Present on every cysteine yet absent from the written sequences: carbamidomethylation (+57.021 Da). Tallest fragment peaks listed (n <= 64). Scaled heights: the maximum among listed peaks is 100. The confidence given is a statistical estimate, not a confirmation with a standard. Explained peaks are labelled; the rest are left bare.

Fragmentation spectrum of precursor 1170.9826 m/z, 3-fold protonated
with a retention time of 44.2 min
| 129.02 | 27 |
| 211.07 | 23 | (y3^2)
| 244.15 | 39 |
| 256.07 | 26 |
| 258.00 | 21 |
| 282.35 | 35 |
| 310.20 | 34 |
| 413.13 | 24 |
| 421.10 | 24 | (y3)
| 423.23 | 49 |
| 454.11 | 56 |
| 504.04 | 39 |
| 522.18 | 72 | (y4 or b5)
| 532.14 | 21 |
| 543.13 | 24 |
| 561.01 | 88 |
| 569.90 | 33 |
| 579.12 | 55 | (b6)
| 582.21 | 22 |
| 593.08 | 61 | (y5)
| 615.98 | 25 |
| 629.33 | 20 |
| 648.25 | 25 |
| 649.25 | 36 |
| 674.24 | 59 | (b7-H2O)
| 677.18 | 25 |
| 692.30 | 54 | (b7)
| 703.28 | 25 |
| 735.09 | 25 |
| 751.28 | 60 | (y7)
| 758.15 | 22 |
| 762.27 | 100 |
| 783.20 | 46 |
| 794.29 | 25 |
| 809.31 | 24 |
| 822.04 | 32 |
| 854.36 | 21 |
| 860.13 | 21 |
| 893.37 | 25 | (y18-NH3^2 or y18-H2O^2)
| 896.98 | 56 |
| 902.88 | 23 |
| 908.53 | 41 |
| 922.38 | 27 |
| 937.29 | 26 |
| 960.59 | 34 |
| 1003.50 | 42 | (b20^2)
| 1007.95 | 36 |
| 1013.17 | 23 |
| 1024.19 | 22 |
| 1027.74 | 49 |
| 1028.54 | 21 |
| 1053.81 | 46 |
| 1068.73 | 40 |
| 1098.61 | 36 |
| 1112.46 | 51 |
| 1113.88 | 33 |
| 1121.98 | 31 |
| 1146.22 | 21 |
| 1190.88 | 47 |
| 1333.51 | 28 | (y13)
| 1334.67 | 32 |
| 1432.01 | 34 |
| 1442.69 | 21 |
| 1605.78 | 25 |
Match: SISSFGIPIVLPEIPASVVVATPALMVASAATVM(ox)R [90%]
Mods: oxidation on M34 | Molecular formula: C159H268N38O46S2 | Matched intensity: 22% | Bond coverage: 7 of 34 | Protein match: Hat-trick, isoform D (htk, Q9VWP5) | Residues: 2017-2051 | Taxon: Drosophila melanogaster | Neutral mass: 3509.926 Da | Order not fixed by the main ion series: S1-G6, P8-V20, A21-T22, P23-A28, S29-A30, A31-T32, V33-R35

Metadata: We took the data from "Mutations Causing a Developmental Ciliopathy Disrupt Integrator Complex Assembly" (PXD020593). Species listed for the study: Drosophila melanogaster and Homo sapiens. Proteins were proteolysed with trypsin. Analysis was carried out on Orbitrap Fusion. Expect fragment mass errors of up to 0.5 m/z.